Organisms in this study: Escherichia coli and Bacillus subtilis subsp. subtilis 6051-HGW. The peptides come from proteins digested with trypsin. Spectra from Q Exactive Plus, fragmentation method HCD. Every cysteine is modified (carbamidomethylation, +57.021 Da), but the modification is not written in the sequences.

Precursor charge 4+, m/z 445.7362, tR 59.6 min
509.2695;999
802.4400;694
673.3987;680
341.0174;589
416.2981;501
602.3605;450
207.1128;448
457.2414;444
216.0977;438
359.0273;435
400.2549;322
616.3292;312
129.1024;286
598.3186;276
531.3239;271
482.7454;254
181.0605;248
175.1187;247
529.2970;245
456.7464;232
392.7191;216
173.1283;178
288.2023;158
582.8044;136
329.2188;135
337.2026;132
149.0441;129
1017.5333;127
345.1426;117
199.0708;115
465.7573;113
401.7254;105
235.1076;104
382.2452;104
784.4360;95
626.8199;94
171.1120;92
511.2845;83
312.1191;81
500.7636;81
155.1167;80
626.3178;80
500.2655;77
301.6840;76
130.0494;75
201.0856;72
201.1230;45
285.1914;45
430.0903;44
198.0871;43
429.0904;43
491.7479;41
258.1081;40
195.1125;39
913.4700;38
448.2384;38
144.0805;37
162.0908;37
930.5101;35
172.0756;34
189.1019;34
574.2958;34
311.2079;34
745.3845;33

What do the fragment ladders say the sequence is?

With m/z 445.7362 and charge 4+, the precursor has a neutral mass of 1778.916 Da.

y series, reading in from the C-terminus, initial value water plus a proton (19.018):
y1 175.1187: +156.1009 = R
y2 288.2023: +113.0836 = L/I
y3 416.2981: +128.0958 = K
y4 531.3239: +115.0258 = D
y5 602.3605: +71.0366 = A
y6 673.3987: +71.0382 = A
y7 802.4400: +129.0413 = E
y9 1017.5333: +215.0933 = possibly N + T, or Q + S (order not shown)
Difference between MH+ and the last y ion: 762.39 = a gap (residues unknown)

b series, N-terminal end first, starting from the mass of a proton (1.007):
b? 329.2188: +328.2115 = a gap (residues unknown)
b? 400.2549: +71.0361 = A
b? 529.2970: +129.0421 = E
b? 616.3292: +87.0322 = S

Joining the ladders at b 616.3292 and y 1017.5333: 147.07 = F

Putting the steps together: [328.2115 Da]AESF[215.0933 Da]EAADKLR. This is not a full sequence. Each L may be isoleucine.

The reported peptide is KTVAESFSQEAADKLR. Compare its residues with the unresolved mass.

328.2115 = KTV (calculated 328.211)
215.0933 = SQ (calculated 215.091)
Whole peptide: calculated 1778.916 Da, measured 1778.916.

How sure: firm
Marked peaks: 175.1187 y1, 288.2023 y2, 416.2981 y3, 531.3239 y4, 602.3605 y5, 301.6840 y5 2+, 673.3987 y6, 337.2026 y6 2+, 802.4400 y7, 401.7254 y7 2+, 465.7573 y8 2+, 1017.5333 y9, 509.2695 y9 2+, 582.8044 y10 2+, 626.3178 y11 2+, 329.2188 b3, 400.2549 b4, 529.2970 b5, 616.3292 b6, 784.4360 y7-H2O, 392.7191 y7-H2O 2+, 913.4700 y8-NH3, 456.7464 y8-H2O 2+, 457.2414 y8-NH3 2+, 500.2655 y9-H2O 2+, 574.2958 y10-NH3 2+, 311.2079 b3-H2O, 382.2452 b4-H2O, 511.2845 b5-H2O, 598.3186 b6-H2O, 745.3845 b7-H2O, 171.1120 internal VA, 173.1283 internal TV-CO, 198.0871 internal SQ-H2O, 201.0856 internal AE, 201.1230 internal TV, 207.1128 internal SF-CO, 216.0977 internal SQ, 235.1076 internal SF, 258.1081 internal QE, 345.1426 internal SQE, 500.7636 y9-H2O 2+ M+1, 626.8199 y11 2+ M+1